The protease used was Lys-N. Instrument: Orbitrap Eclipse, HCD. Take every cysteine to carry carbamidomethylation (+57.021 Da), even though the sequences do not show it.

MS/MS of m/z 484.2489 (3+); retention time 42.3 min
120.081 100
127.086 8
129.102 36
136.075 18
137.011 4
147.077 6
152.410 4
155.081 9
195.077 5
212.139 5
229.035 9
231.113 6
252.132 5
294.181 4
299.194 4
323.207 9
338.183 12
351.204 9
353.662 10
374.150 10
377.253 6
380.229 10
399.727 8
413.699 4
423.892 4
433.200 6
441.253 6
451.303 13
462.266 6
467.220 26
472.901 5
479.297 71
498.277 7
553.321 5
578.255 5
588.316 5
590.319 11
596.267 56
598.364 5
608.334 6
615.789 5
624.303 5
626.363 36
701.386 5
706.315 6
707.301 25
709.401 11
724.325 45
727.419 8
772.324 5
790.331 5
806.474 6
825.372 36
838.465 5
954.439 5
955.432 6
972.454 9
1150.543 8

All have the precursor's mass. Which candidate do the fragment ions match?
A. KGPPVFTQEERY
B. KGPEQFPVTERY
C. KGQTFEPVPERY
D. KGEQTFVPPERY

A, sequence KGPPVFTQEERY. Number of matched b and y ions: 10 for A, 2 for B, 2 for C and 2 for D.

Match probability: 0.99
Peak annotations: [(338.183, "y_2"), (467.220, "y_3"), (596.267, "y_4"), (724.325, "y_5"), (825.372, "y_6"), (972.454, "y_7"), (380.229, "b_4"), (479.297, "b_5"), (626.363, "b_6"), (727.419, "b_7"), (578.255, "y_4-18"), (706.315, "y_5-18"), (707.301, "y_5-17"), (353.662, "y_5-18^2+"), (954.439, "y_7-18"), (1150.543, "y_9-18"), (624.303, "y_10-18^2+"), (462.266, "b_5-17"), (709.401, "b_7-18"), (451.303, "a_5"), (127.086, "internal GP-28"), (155.081, "internal GP"), (252.132, "internal GPP"), (294.181, "internal PPV"), (351.204, "internal GPPV"), (120.081, "F immonium"), (136.075, "Y immonium")]